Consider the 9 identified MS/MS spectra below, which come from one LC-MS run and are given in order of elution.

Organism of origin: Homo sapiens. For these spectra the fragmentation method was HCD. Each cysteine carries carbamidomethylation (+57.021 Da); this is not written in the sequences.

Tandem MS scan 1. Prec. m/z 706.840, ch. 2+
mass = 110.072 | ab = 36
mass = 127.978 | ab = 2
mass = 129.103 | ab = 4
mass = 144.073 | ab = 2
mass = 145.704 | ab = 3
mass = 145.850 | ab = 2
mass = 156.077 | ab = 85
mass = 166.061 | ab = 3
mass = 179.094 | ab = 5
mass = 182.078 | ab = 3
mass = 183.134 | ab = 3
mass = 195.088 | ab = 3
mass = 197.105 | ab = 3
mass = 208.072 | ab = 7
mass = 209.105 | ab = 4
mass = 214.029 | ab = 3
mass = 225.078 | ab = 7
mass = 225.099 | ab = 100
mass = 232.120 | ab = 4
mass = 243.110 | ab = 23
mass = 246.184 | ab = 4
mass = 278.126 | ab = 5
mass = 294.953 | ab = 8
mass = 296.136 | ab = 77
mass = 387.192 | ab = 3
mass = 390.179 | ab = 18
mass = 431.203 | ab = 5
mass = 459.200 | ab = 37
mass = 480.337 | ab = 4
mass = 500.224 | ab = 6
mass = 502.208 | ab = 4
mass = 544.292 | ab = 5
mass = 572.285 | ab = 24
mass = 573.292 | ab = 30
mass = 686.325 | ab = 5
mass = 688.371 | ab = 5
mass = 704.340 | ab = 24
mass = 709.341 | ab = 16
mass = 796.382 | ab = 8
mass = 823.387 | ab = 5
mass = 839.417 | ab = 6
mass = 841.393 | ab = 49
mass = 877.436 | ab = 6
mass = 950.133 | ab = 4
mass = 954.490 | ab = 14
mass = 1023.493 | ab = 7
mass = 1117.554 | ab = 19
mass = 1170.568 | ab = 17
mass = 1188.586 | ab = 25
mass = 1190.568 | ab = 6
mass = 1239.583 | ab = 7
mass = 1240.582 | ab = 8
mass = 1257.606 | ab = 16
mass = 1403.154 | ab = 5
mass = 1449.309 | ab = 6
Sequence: SHAYIHSVQFSH
Confidence: 0.99
Monoisotopic mass: 1411.6633 Da
Protein match: Ubiquitin carboxyl-terminal hydrolase 39 (USP39, Q53GS9)
Identified fragments:
225.10  b2
156.08  y1
296.14  b3
841.39  y7
459.20  b4
110.07  immonium H
1188.59  y10
572.29  b5
704.34  y6
243.11  y2
1117.55  y9
390.18  y3
1170.57  b10
1257.61  b11
709.34  b6
954.49  y8
1240.58  b11-NH3
796.38  b7
1239.58  b11-H2O
500.22  y4-H2O
877.44  b8-H2O
823.39  y7-H2O
278.13  b3-H2O
431.20  a4
686.33  y6-H2O
544.29  a5
209.11  internal HA
197.11  a2

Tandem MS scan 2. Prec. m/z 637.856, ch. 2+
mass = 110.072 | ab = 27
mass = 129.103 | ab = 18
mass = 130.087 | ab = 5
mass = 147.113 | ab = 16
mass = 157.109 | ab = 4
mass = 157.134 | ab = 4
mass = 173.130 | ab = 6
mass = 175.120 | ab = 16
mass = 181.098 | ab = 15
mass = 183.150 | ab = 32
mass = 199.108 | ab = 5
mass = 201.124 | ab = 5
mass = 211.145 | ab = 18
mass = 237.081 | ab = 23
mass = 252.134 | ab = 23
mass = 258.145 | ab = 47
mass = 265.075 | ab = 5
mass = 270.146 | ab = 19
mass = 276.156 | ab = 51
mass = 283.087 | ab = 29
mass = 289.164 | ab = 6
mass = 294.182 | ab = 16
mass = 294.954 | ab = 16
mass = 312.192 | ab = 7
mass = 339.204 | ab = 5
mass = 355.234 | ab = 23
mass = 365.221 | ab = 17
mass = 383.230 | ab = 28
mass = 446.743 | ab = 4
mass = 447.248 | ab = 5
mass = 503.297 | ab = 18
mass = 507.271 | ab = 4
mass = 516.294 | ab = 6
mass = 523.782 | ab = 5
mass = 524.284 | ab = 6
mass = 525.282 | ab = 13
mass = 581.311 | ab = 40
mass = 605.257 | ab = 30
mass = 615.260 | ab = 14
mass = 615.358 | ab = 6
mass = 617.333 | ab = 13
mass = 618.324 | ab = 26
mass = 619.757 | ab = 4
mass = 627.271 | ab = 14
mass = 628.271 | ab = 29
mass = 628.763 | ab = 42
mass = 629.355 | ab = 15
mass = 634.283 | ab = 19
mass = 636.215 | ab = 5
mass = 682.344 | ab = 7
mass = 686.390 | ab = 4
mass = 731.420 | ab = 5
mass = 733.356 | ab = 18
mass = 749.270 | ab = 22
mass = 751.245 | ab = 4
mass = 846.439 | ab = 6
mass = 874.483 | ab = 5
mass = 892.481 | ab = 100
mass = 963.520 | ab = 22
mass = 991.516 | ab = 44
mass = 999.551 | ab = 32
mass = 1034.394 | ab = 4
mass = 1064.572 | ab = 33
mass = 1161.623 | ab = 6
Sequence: LPTAPLYKDEK
Confidence: 0.99
Monoisotopic mass: 1273.6918 Da
Protein match: Ubiquitin carboxyl-terminal hydrolase 39 (USP39, Q53GS9)
Identified fragments:
892.48  y7
276.16  y2
258.15  y2-H2O
581.31  y10++
1064.57  y9
999.55  b9
183.15  a2
383.23  b4
355.23  a4
252.13  internal PTA-H2O
963.52  y8
270.15  internal PTA
211.15  b2
129.10  y1-H2O
365.22  b4-H2O
147.11  y1
294.18  b3-H2O
181.10  internal PT-H2O
617.33  internal PLYKD
682.34  y5
312.19  b3
1161.62  y10
524.28  y9-H2O++ iso1
523.78  y9-H2O++
199.11  internal PT
447.25  y7++ iso1
130.09  y1-NH3
446.74  y7++

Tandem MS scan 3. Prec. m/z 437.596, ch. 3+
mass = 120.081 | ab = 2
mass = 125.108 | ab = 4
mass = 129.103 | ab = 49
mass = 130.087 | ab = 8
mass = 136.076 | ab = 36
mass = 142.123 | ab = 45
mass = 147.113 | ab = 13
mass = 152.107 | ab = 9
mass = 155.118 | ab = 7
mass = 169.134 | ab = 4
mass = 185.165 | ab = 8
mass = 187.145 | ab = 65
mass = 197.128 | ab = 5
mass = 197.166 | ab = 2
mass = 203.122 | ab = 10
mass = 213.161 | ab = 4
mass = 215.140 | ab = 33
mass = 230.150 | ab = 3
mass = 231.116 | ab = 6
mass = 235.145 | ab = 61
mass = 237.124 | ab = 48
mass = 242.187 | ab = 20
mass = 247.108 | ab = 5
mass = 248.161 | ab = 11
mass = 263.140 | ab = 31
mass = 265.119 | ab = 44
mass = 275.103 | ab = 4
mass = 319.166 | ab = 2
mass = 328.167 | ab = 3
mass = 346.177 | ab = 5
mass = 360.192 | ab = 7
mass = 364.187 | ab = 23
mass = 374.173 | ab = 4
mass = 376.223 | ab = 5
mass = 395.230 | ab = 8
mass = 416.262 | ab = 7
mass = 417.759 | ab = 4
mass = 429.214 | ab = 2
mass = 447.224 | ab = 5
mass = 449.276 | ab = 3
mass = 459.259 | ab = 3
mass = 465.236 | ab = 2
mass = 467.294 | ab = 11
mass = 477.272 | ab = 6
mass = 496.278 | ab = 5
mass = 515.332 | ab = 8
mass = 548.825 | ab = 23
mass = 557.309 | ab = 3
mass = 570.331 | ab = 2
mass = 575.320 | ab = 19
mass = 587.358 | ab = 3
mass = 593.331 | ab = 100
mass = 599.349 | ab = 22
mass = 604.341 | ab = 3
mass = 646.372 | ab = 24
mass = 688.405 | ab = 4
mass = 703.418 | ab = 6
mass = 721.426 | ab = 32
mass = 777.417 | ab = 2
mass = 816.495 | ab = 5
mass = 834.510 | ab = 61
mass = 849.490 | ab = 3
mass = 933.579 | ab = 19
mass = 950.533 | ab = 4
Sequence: ITYVLKPTFTK
Confidence: 0.99
Monoisotopic mass: 1309.7646 Da
Protein match: Ubiquitin carboxyl-terminal hydrolase 39 (USP39, Q53GS9)
Identified fragments:
593.33  y5
187.15  a2
235.15  internal YV-CO
834.51  y7
129.10  y1-H2O
237.12  internal TY-CO
265.12  internal TY
136.08  immonium Y
215.14  b2
721.43  y6
263.14  internal YV
548.83  y9++
364.19  internal TYV
599.35  y10++
242.19  internal LK
933.58  y8
575.32  y5-H2O
147.11  y1
248.16  y2
467.29  y8++
185.17  internal VL-CO
395.23  y3
130.09  y1-NH3
360.19  b3-H2O
477.27  b4
703.42  y6-H2O
447.22  internal PTFT
816.50  y7-H2O
197.13  b2-H2O
346.18  internal PTF
376.22  internal YVL
496.28  y4
247.11  internal TY-H2O
213.16  internal VL
417.76  y7++
449.28  a4
230.15  y2-H2O
328.17  internal PTF-H2O
459.26  b4-H2O
120.08  immonium F

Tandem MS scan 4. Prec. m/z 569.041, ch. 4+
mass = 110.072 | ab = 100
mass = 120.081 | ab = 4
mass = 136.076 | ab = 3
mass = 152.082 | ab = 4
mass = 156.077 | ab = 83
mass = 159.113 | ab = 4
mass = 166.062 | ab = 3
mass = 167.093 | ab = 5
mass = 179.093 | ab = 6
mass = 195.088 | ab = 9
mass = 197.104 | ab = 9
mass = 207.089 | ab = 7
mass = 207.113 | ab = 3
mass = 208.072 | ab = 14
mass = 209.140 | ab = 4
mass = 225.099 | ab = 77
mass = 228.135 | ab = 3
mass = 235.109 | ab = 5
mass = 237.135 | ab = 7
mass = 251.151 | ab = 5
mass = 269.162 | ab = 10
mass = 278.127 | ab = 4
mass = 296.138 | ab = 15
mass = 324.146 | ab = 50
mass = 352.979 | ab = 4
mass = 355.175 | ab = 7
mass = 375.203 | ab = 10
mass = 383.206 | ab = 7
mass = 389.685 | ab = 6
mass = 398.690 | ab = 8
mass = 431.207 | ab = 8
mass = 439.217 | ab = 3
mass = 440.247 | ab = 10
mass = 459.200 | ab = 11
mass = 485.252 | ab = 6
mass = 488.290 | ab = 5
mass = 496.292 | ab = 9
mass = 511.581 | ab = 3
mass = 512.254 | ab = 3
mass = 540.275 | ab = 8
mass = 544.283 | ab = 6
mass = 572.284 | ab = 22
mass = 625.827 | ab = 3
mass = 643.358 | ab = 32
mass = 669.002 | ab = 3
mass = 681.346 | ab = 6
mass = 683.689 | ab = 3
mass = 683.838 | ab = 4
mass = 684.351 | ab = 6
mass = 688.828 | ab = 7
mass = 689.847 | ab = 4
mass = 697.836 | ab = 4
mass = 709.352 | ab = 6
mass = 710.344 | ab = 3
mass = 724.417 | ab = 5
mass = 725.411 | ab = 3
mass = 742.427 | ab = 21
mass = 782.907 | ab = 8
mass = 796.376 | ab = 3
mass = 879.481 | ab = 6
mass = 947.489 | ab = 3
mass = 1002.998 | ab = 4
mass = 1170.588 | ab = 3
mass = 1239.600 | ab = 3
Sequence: SHAYIHSVQFSHHVFLNLH
Confidence: 0.99
Monoisotopic mass: 2272.1290 Da
Protein match: Ubiquitin carboxyl-terminal hydrolase 39 (USP39, Q53GS9)
Identified fragments:
110.07  immonium H
156.08  y1
225.10  b2
643.36  y5
572.28  b5
742.43  y6
296.14  b3
459.20  b4
440.25  y7++
375.20  internal VQF
269.16  y2
496.29  y4
197.10  a2
398.69  b7++
782.91  y13++
431.21  a4
355.18  b6++
383.21  y3
207.09  b2-H2O
237.14  internal HV
688.83  b12-H2O++
879.48  y7
681.35  y11-NH3++
389.69  b7-H2O++
485.25  internal HAYI
235.11  internal AY
488.29  internal FLNL
251.15  y2-H2O
697.84  b12++
120.08  immonium F
1003.00  b17++
278.13  b3-H2O
209.14  internal HV-CO
1239.60  b11-H2O
228.14  internal VQ
683.69  y17+++
512.25  b9++
207.11  internal AY-CO
625.83  y10++
669.00  b17+++
136.08  immonium Y
796.38  b7
439.22  b8-H2O++

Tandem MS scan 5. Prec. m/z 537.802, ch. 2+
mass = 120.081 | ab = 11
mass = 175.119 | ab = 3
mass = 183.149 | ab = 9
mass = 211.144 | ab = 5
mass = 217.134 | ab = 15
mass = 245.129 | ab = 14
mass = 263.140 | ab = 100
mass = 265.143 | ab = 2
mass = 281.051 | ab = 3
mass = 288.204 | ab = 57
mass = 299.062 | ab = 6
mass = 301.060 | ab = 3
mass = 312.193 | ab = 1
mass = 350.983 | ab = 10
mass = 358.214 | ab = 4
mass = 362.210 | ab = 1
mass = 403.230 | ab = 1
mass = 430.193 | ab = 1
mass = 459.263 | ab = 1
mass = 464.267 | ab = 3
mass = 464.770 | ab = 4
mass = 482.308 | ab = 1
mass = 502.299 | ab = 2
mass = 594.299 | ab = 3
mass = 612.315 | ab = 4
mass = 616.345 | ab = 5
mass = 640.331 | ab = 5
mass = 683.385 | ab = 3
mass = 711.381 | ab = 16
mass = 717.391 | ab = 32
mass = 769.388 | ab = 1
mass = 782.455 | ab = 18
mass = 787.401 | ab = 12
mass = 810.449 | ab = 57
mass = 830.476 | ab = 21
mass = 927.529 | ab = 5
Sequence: FPITNVDLR
Confidence: 0.99
Monoisotopic mass: 1073.5869 Da
Protein match: Ubiquitin carboxyl-terminal hydrolase 39 (USP39, Q53GS9)
Identified fragments:
288.20  y2
717.39  y6
830.48  y7
217.13  a2
245.13  b2
787.40  b7
120.08  immonium F
183.15  internal PI-CO
616.35  y5
927.53  y8
640.33  internal PITNVD
211.14  internal PI
358.21  b3
464.77  y8++ iso1
175.12  y1
464.27  y8++
502.30  y4
403.23  y3
312.19  internal PIT
430.19  internal TNVD
459.26  b4
769.39  b7-H2O

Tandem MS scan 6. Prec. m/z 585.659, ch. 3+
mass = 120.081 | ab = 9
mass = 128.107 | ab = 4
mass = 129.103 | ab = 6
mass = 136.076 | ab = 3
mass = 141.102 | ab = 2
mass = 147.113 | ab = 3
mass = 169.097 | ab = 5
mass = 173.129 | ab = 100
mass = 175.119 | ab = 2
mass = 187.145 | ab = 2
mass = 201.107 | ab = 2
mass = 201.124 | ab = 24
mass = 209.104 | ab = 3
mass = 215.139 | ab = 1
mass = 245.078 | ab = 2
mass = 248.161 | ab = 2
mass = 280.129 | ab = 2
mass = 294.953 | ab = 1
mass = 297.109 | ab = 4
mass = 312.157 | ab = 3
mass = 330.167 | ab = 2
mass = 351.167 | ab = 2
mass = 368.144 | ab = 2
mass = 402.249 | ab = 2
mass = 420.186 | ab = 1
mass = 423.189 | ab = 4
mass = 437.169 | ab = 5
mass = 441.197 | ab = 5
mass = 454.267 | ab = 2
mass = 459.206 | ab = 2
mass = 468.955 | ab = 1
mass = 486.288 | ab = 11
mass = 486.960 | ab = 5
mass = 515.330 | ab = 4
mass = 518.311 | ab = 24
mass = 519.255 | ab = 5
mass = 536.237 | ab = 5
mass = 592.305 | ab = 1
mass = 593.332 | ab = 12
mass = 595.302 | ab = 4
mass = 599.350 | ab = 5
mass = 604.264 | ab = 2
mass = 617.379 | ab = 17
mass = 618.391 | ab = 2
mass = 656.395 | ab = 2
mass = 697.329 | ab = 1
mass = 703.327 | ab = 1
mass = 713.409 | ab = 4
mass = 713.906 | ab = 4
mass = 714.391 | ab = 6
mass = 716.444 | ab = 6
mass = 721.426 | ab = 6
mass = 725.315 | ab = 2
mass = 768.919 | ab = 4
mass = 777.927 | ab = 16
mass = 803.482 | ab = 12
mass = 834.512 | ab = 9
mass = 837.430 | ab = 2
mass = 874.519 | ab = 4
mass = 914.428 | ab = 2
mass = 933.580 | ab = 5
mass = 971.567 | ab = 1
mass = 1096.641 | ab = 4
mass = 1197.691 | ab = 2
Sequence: SLEDITYVLKPTFTK
Confidence: 0.99
Monoisotopic mass: 1753.9502 Da
Protein match: Ubiquitin carboxyl-terminal hydrolase 39 (USP39, Q53GS9)
Identified fragments:
173.13  a2
201.12  b2
777.93  y13++
593.33  y5
120.08  immonium F
834.51  y7
129.10  y1-H2O
721.43  y6
599.35  y10++
933.58  y8
713.91  y12++ iso1
1096.64  y9
713.41  y12++
768.92  y13-H2O++
147.11  y1
312.16  b3-H2O
136.08  immonium Y
330.17  b3
245.08  internal ED
1197.69  y10
187.15  internal IT-CO
248.16  y2
215.14  internal IT

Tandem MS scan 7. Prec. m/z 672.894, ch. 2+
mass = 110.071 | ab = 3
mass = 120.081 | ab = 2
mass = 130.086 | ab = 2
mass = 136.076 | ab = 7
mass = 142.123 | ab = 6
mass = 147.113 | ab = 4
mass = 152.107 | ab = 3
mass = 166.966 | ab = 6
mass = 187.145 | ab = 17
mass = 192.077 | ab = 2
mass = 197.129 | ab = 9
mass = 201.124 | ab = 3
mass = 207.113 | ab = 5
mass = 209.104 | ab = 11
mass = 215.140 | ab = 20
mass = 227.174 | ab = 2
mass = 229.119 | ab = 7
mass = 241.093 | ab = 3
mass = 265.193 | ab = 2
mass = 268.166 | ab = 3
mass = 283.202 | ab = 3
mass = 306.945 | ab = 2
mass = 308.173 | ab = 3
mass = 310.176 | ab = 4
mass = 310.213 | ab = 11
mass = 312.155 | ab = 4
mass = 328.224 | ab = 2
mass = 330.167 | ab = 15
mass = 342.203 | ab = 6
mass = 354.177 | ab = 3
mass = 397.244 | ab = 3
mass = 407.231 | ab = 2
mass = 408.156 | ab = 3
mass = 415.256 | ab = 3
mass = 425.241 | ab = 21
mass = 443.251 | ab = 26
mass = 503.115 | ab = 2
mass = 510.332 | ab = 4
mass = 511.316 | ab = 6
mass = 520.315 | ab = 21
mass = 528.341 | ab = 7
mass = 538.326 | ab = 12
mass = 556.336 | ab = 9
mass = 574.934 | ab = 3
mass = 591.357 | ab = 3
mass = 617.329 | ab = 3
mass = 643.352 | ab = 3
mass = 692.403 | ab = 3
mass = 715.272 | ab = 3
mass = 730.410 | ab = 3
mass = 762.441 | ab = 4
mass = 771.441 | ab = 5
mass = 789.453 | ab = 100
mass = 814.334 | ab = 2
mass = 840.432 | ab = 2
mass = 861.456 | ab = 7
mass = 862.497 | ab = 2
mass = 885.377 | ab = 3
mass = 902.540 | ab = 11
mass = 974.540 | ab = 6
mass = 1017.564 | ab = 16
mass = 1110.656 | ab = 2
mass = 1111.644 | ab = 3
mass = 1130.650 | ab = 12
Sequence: LTLDLPTAPLYK
Confidence: 0.99
Monoisotopic mass: 1343.7701 Da
Protein match: Ubiquitin carboxyl-terminal hydrolase 39 (USP39, Q53GS9)
Identified fragments:
789.45  y7
443.25  b4
425.24  b4-H2O
520.32  y4
215.14  b2
187.15  a2
1017.56  y9
330.17  internal TLD
1130.65  y10
538.33  b5-H2O
902.54  y8
310.21  b3-H2O
556.34  b5
197.13  b2-H2O
229.12  internal LD
528.34  a5
136.08  immonium Y
342.20  internal LDL
771.44  y7-H2O
147.11  y1
312.16  internal TLD-H2O
310.18  y2
643.35  internal PTAPLY
692.40  y6
591.36  y5
201.12  internal LD-CO
415.26  a4
328.22  b3
130.09  y1-NH3

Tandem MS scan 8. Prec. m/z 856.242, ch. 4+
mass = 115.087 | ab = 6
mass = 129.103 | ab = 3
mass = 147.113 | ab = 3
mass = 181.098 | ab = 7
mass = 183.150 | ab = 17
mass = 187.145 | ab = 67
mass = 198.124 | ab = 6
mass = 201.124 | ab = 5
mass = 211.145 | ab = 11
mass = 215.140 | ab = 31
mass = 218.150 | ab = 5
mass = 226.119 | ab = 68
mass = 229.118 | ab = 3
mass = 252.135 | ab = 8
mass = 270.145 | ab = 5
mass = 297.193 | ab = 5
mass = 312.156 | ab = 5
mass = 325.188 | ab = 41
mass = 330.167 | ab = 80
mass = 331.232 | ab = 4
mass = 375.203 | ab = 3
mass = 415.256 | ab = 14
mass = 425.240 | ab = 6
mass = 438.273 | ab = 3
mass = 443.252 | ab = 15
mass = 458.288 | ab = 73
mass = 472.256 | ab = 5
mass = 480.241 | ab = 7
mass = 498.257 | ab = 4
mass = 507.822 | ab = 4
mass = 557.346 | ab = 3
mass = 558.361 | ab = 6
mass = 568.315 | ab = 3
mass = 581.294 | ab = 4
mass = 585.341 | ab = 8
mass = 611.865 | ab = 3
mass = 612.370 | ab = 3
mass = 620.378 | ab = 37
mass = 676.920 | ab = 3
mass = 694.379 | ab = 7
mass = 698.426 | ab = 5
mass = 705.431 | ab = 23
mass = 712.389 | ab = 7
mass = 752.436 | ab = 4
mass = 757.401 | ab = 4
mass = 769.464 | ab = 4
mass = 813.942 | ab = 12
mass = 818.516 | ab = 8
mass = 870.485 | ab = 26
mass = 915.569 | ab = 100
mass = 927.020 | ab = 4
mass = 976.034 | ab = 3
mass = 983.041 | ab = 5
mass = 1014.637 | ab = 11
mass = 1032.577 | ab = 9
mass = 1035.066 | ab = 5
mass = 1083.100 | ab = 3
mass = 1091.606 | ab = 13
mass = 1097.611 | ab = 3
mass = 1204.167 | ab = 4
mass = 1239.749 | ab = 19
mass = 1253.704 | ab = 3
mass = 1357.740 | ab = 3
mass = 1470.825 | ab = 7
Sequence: TLDLPTAPLYKDEKEQLIIPQVPLFNILAK selected as M+1
Confidence: 0.90
Monoisotopic mass: 3419.9320 Da
Protein match: Ubiquitin carboxyl-terminal hydrolase 39 (USP39, Q53GS9)
Identified fragments:
915.57  y8
330.17  b3
458.29  y8++
226.12  internal PQ
187.15  a2
325.19  internal PQV
620.38  y11++
215.14  b2
705.43  y6
1239.75  y11
183.15  internal LP-CO
443.25  b4
415.26  a4
1091.61  b19++
211.15  internal LP
1014.64  y9
585.34  internal PLFNI
252.14  internal PTA-H2O
818.52  y7
712.39  b7
694.38  b7-H2O
198.12  internal PQ-CO
558.36  y5
425.24  b4-H2O
312.16  b3-H2O
218.15  y2
1035.07  b18++
472.26  internal PLFN
201.12  y2-NH3
270.15  internal PTA
698.43  y18+++
1204.17  b21++
507.82  y9++
331.23  y3
612.37  y11-NH3++ iso1
1253.70  b22++
375.20  internal LFN
611.87  y11-NH3++
438.27  internal IPQV
129.10  y1-H2O
147.11  y1
229.12  internal LD
676.92  y12++
1083.10  b19-NH3++

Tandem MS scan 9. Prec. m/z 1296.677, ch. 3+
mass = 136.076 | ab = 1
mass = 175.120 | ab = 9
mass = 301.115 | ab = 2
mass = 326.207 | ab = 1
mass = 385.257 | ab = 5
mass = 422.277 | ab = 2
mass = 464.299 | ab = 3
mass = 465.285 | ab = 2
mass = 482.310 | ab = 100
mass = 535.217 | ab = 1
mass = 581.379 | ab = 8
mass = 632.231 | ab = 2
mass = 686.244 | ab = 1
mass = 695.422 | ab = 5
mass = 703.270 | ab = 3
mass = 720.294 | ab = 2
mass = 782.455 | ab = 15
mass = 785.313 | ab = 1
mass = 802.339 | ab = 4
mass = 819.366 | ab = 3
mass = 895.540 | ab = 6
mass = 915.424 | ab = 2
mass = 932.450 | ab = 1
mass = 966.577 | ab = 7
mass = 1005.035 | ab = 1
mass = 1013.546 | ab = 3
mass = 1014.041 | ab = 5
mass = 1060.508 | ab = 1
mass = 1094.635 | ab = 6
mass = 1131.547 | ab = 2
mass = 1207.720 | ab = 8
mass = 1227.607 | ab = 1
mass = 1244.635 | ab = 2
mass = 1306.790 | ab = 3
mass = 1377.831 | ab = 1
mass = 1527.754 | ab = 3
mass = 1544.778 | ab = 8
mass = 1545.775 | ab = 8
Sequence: (carb)-YDGTTYLPGIVGLNNIKANDYANAVLQALSNVPPLR
Confidence: 0.90
Monoisotopic mass: 3887.0218 Da
Protein match: Ubiquitin carboxyl-terminal hydrolase 39 (USP39, Q53GS9)
Identified fragments:
482.31  y4
782.46  y7
175.12  y1
1207.72  y11
581.38  y5
966.58  y9
895.54  y8
1094.64  y10
385.26  y3
695.42  y6
1014.04  y19++ iso1
1306.79  y12
1013.55  y19++
464.30  y4-H2O
465.29  y4-NH3
301.12  internal AND
136.08  immonium Y
1377.83  y13
1005.04  y19-NH3++